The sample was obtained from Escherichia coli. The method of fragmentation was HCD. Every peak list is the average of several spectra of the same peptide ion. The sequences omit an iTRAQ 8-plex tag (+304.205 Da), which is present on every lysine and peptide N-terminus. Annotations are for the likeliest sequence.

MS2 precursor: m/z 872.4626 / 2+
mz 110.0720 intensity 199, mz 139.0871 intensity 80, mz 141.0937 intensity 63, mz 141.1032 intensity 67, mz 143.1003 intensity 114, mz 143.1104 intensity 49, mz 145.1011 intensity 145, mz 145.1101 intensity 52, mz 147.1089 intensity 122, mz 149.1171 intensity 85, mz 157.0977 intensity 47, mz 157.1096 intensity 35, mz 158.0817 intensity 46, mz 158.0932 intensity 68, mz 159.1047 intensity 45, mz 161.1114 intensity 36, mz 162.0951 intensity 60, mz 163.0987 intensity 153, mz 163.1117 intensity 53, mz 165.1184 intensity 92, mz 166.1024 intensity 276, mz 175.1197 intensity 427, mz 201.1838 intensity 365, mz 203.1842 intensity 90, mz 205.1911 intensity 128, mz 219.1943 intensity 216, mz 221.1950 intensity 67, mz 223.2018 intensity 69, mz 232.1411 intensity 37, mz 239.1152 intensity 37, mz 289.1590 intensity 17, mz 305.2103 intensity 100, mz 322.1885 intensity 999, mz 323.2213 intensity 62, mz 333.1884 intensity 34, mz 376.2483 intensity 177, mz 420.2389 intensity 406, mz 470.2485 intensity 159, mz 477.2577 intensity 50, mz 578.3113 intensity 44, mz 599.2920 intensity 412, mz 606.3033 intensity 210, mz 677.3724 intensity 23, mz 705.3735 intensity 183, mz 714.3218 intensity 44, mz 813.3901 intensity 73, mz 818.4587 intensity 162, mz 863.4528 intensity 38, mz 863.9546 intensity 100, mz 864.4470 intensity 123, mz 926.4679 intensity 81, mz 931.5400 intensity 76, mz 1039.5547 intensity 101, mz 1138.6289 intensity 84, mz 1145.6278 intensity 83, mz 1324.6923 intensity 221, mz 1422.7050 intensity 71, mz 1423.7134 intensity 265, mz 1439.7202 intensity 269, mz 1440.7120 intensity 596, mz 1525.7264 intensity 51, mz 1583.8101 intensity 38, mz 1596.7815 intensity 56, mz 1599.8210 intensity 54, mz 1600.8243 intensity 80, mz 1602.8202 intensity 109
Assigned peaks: {"imm(H)": 110.0720, "y1-H2O+": 157.1096, "y1-NH3+": 158.0932, "y1+": 175.1197, "y2+": 232.1411, "cleaved tag": 305.2103, "y3+": 333.1884, "b1+": 420.2389, "y4+": 470.2485, "b2+": 477.2577, "a3+": 578.3113, "y5+": 599.2920, "b3+": 606.3033, "a4+": 677.3724, "b4+": 705.3735, "y6+": 714.3218, "y7+": 813.3901, "b5+": 818.4587, "precursor-H2O++": 863.4528, "precursor-NH3++": 863.9546, "precursor-NH3++ isotope": 864.4470, "y8+": 926.4679, "b6+": 931.5400, "y9+": 1039.5547, "y10+": 1138.6289, "b8+": 1145.6278, "y12+": 1324.6923}
Candidate: DGEVIIVDEHTGR
Match confidence: 0.99
Chemical formula: C67[13C]7H122N21[15N]O26
Monoisotopic mass: 1742.9106 Da
Bond coverage: 12 of 12
Protein's organism: Escherichia coli
Order not shown by the fragments: none